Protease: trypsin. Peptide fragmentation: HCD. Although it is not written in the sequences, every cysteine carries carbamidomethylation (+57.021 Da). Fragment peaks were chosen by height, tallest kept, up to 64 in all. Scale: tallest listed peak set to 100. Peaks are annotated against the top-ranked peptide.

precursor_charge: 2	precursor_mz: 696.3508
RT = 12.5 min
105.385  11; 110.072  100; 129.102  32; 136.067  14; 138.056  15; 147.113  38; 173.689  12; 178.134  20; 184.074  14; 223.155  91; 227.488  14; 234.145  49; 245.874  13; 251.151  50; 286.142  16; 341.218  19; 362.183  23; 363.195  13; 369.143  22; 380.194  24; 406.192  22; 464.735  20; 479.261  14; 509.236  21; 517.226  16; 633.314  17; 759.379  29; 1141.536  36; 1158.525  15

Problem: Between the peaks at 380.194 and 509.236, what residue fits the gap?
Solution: Delta = 129.042; match: glutamate (E) (residue mass 129.043).

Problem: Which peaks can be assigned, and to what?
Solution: [(147.11, "y1"), (234.15, "y2"), (406.19, "y4"), (633.31, "y6"), (1141.54, "y10"), (251.15, "b2"), (380.19, "b3"), (509.24, "b4"), (759.38, "b6"), (129.10, "y1-H2O"), (517.23, "y5-NH3"), (362.18, "b3-H2O"), (223.16, "a2"), (341.22, "internal LVQ"), (479.26, "internal EHLV"), (110.07, "imm. H")]

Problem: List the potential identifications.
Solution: HIEEHLVQGDSK
Est. probability: 99%